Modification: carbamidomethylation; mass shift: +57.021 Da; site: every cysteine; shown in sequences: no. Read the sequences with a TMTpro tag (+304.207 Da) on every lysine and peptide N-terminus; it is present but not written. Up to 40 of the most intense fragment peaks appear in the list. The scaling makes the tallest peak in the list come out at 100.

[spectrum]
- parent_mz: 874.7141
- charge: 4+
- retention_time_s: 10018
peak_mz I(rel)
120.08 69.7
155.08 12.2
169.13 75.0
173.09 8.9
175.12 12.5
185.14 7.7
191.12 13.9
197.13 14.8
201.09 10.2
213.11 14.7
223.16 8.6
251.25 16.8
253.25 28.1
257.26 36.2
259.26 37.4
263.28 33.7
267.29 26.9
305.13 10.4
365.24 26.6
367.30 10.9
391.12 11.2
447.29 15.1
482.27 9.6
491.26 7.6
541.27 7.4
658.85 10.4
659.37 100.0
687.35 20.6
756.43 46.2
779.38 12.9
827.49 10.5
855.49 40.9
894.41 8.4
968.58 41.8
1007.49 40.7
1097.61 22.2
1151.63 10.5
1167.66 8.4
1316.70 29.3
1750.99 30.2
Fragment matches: {"175.12": "y1", "779.38": "y7", "894.41": "y8", "1007.49": "y9", "1316.70": "y12", "658.85": "y12^2", "447.29": "b2", "659.37": "b4", "756.43": "b5", "855.49": "b6", "968.58": "b7", "1097.61": "b8", "120.08": "F immonium"}
Suggested sequence: AAPDPVLEAEPVAFGSQPVPLVLDNGSFQAR [very likely]
Formula: C152[13C]7H248N38[15N]2O48
Calculated mass: 3494.8370 Da
Error: -2.8 ppm
Matched intensity: 47%
Bond coverage: 11 of 30
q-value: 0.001
Organism: Cricetulus griseus
Precursor neutral mass: 3494.827 Da
Residues whose order the peaks leave open: A1-A2, P3-D4, A9-V19, P20-V22, N25-A30

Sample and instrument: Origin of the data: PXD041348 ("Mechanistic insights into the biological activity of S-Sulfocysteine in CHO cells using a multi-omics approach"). The sample originates from Cricetulus griseus. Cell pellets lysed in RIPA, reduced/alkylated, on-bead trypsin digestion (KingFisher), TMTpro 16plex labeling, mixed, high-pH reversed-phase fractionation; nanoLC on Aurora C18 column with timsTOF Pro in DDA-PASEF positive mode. Sample details: run type: fraction series; strain: CHO-K1 GS; material: cells; extract: tryptic peptides, high pH reversed-phase fraction; fraction: fraction 2. Enzymatic digestion was performed using trypsin. Instrument: timsTOF Pro.